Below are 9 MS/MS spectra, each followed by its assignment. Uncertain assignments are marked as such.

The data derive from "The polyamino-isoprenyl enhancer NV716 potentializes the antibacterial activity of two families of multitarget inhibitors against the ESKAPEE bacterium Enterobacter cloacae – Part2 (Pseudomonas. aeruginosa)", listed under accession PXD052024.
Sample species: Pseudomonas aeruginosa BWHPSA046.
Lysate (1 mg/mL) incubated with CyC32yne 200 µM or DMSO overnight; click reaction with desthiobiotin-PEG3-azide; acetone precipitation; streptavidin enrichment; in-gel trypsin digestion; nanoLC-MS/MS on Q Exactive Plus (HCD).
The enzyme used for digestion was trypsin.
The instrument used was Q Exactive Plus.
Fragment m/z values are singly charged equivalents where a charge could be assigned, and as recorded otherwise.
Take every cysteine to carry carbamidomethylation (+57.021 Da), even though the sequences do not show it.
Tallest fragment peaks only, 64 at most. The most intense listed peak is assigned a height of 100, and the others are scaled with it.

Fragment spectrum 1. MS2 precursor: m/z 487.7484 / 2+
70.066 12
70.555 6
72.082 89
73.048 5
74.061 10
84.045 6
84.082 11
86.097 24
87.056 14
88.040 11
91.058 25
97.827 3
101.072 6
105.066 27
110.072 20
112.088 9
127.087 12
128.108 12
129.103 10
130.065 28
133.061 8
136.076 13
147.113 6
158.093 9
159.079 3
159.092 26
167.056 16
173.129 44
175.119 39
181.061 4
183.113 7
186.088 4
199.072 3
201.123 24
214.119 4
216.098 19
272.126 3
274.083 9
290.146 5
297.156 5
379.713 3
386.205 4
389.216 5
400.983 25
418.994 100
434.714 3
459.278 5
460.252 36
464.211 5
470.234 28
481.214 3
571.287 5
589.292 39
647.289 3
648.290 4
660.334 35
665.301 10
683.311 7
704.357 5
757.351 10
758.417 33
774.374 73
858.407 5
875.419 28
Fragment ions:
| m/z | ion |
|---|---|
| 175.119 | y1 |
| 290.146 | y2 |
| 389.216 | y3 |
| 460.252 | y4 |
| 589.292 | y5 |
| 660.334 | y6 |
| 774.374 | y7 |
| 875.419 | y8 |
| 201.123 | b2 |
| 386.205 | b4 |
| 158.093 | y1-NH3 |
| 571.287 | y5-H2O |
| 757.351 | y7-NH3 |
| 183.113 | b2-H2O |
| 297.156 | b3-H2O |
| 173.129 | a2 |
| 186.088 | int(NA) |
| 216.098 | int(TN) |
| 272.126 | int(AEA) |
| 72.082 | imm. V |
| 74.061 | imm. T |
| 84.045 | imm. E-H2O |
| 87.056 | imm. N |
| 88.040 | imm. D |
| 112.088 | imm. R-NH3 |
Proposed peptides:
1. VTNAEAVDR | almost certain, 99%
PTMs: none | Protein: Protein PilJ (pilJ, P42257) | Species: Pseudomonas aeruginosa | Measured neutral mass: 973.482 Da

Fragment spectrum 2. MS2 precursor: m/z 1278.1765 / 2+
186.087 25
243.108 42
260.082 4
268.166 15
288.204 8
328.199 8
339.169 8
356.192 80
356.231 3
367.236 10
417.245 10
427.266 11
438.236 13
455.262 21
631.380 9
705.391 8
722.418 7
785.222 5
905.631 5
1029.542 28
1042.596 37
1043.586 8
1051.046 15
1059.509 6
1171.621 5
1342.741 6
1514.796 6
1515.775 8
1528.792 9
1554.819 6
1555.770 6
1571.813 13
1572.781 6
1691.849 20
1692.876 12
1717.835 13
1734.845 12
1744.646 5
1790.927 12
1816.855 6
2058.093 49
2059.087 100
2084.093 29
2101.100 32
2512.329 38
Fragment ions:
| m/z | ion |
|---|---|
| 288.204 | y2 |
| 417.245 | y3 |
| 631.380 | y5 |
| 1042.596 | y9 |
| 1171.621 | y10 |
| 1528.792 | y14 |
| 1691.849 | y15 |
| 186.087 | b2 |
Proposed peptides:
1. NAAQVPAVIYGGDKEPQSVTLELR | more likely than not, 80%
2. NAAVQPAVIYGGDKEPQSVTLELR | less likely, 5%
Measured neutral mass: 2554.338 Da

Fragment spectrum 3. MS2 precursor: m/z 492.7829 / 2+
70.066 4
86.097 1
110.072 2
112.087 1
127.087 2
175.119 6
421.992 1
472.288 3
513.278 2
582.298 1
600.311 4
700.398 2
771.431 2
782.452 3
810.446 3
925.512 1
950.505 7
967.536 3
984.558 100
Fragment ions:
| m/z | ion |
|---|---|
| 175.119 | y1 |
| 771.431 | y7 |
| 600.311 | b6 |
| 810.446 | b8 |
| 582.298 | b6-H2O |
| 782.452 | a8 |
| 984.558 | parent |
| 70.066 | imm. P |
| 86.097 | imm. L/I |
| 112.087 | imm. R-NH3 |
Proposed peptides:
1. RGSGLEPLR | highly likely, 90%
PTMs: none | Protein: DUF3156 family protein (PA14_11230, A0A0H2ZEQ3) | Species: Pseudomonas aeruginosa | Measured neutral mass: 983.551 Da

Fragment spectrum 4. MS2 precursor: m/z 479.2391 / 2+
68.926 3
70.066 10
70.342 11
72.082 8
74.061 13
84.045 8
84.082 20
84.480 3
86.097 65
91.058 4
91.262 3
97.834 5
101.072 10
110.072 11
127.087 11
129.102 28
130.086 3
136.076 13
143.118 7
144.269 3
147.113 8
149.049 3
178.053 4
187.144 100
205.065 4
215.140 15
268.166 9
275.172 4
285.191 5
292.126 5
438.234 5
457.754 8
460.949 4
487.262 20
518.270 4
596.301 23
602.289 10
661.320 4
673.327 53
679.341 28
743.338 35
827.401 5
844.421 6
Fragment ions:
| m/z | ion |
|---|---|
| 147.113 | y1 |
| 275.172 | y2 |
| 438.234 | y3 |
| 596.301 | y5 |
| 743.338 | y6 |
| 215.140 | b2 |
| 129.102 | y1-H2O |
| 130.086 | y1-NH3 |
| 679.341 | y6-CH4SO |
| 74.061 | a1 |
| 187.144 | a2 |
| 205.065 | int(M(ox)G) |
| 292.126 | int(YQ) |
| 84.045 | imm. Q-NH3 |
| 84.082 | imm. K-NH3 |
| 86.097 | imm. L/I |
| 101.072 | imm. Q |
| 136.076 | imm. Y |
Proposed peptides:
1. TLM(ox)GTYQK | almost certain, 99%
PTMs: oxidation on M3 | Protein: Histone-like nucleoid-structuring protein MvaT (mvaT, A0A069PZA7) | Species: Pseudomonas aeruginosa | Measured neutral mass: 956.464 Da

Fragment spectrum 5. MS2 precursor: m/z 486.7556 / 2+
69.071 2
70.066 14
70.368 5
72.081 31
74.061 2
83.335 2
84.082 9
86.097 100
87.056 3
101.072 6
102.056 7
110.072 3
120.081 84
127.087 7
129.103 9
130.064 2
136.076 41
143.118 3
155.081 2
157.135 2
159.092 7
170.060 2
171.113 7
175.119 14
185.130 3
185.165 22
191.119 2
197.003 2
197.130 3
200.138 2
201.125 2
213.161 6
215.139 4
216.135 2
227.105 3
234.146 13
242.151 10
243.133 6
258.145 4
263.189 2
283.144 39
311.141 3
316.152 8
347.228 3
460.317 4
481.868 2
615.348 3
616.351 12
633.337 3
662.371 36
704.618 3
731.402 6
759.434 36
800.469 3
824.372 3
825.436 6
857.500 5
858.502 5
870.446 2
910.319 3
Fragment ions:
| m/z | ion |
|---|---|
| 234.146 | y2 |
| 347.228 | y3 |
| 460.317 | y4 |
| 662.371 | y6 |
| 825.436 | y7 |
| 311.141 | b2 |
| 129.103 | y1-H2O |
| 216.135 | y2-H2O |
| 283.144 | a2 |
| 201.125 | int(LS) |
| 316.152 | int(SDL) |
| 84.082 | imm. K-NH3 |
| 86.097 | imm. L/I |
| 120.081 | imm. F |
| 136.076 | imm. Y |
Proposed peptides:
1. FYSDLLSK | highly likely, 95%
PTMs: none | Measured neutral mass: 971.497 Da

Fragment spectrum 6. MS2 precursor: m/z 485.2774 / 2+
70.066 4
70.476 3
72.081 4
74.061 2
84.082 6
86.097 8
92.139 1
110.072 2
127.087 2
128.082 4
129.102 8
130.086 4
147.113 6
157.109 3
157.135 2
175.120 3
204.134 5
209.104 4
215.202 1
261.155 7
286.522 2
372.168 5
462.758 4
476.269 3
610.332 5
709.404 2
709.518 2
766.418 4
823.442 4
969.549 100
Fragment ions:
| m/z | ion |
|---|---|
| 147.113 | y1 |
| 204.134 | y2 |
| 261.155 | y3 |
| 610.332 | b6 |
| 709.404 | b7 |
| 766.418 | b8 |
| 823.442 | b9 |
| 129.102 | y1-H2O |
| 130.086 | y1-NH3 |
| 476.269 | parent-H2O 2+ |
| 969.549 | parent |
| 70.066 | imm. P |
| 72.081 | imm. V |
| 84.082 | imm. K-NH3 |
Proposed peptides:
1. RPEVGAVGGK | highly likely, 90%
PTMs: none | Measured neutral mass: 968.540 Da

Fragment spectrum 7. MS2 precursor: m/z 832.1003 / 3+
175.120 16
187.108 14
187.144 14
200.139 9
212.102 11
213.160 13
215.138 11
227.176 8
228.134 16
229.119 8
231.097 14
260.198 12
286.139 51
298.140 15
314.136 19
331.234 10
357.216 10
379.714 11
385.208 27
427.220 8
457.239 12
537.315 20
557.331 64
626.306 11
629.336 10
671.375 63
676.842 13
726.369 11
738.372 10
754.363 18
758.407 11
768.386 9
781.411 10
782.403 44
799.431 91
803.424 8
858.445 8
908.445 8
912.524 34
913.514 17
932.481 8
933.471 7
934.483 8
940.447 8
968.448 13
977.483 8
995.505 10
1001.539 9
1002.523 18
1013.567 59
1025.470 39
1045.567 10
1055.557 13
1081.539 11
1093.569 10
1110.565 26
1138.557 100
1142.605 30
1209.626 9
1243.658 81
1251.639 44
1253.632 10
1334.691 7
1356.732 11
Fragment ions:
| m/z | ion |
|---|---|
| 260.198 | y2 |
| 331.234 | y3 |
| 557.331 | y5 |
| 671.375 | y6 |
| 799.431 | y7 |
| 912.524 | y8 |
| 1013.567 | y9 |
| 1142.605 | y10 |
| 1243.658 | y11 |
| 1356.732 | y12 |
| 934.483 | y16 2+ |
| 1055.557 | y18 2+ |
| 286.139 | b3 |
| 385.208 | b4 |
| 1025.470 | b9 |
| 1138.557 | b10 |
| 1251.639 | b11 |
| 676.842 | b12 2+ |
| 781.411 | y7-H2O |
| 782.403 | y7-NH3 |
| 1334.691 | b12-H2O |
| 357.216 | a4 |
| 1110.565 | a10 |
| 187.144 | int(LT-CO) |
| 200.139 | int(NL-CO) |
| 212.102 | int(NP) |
| 213.160 | int(VL) |
| 215.138 | int(LT) |
| 227.176 | int(LL) |
| 228.134 | int(NL) |
| 229.119 | int(ID) |
| 231.097 | int(TE) |
| 298.140 | int(PEA) |
| 457.239 | int(TIQN) |
Proposed peptides:
1. GIDVLEM(ox)HNLLTETIQNPEALK | almost certain, 98%
PTMs: oxidation on M7 | Protein: Arginine deiminase (arcA, P13981) | Species: Pseudomonas aeruginosa | Measured neutral mass: 2493.279 Da

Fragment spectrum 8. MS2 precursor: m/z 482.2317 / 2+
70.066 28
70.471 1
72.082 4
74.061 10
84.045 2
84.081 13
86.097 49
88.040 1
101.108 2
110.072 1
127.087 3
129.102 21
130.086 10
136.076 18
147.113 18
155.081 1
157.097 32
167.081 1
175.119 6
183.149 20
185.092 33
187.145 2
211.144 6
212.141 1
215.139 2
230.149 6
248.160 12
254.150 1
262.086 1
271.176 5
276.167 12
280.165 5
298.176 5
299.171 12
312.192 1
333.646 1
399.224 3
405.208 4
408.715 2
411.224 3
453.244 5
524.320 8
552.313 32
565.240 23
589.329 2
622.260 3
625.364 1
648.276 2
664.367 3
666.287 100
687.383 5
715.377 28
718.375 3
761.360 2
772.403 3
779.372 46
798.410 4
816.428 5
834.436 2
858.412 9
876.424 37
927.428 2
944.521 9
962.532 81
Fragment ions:
| m/z | ion |
|---|---|
| 175.119 | y1 |
| 276.167 | y2 |
| 405.208 | y3 |
| 565.240 | y4 |
| 666.287 | y5 |
| 333.646 | y5 2+ |
| 779.372 | y6 |
| 876.424 | y7 |
| 185.092 | b2 |
| 298.176 | b3 |
| 399.224 | b4 |
| 648.276 | y5-H2O |
| 761.360 | y6-H2O |
| 858.412 | y7-H2O |
| 167.081 | b2-H2O |
| 280.165 | b3-H2O |
| 157.097 | a2 |
| 183.149 | int(PI-CO) |
| 187.145 | int(IT-CO) |
| 211.144 | int(PI) |
| 215.139 | int(IT) |
| 262.086 | int(TC) |
| 312.192 | int(PIT) |
| 70.066 | imm. P |
| 74.061 | imm. T |
| 84.045 | imm. E-H2O |
| 86.097 | imm. L/I |
Proposed peptides:
1. SPITCETR | almost certain, 99%
PTMs: only the fixed ones | Protein: DNA-directed RNA polymerase subunit beta' (rpoC, Q9HWC9) | Species: Pseudomonas aeruginosa | Measured neutral mass: 962.449 Da

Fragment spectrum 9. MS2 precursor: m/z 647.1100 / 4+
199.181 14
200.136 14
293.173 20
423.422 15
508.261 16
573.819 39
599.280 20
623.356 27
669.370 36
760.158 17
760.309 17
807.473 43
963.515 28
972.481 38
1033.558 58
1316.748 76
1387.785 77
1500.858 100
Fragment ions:
| m/z | ion |
|---|---|
| 669.370 | y6 |
| 1033.558 | y10 |
| 573.819 | y11 2+ |
| 623.356 | y12 2+ |
| 1316.748 | y13 |
| 1387.785 | y14 |
| 1500.858 | y15 |
| 807.473 | y16 2+ |
| 599.280 | b7 |
| 972.481 | b10 |
Proposed peptides:
1. VAGADANPYLLLAAVLAGVHHGLTNK | highly likely, 90%
PTMs: none | Measured neutral mass: 2584.411 Da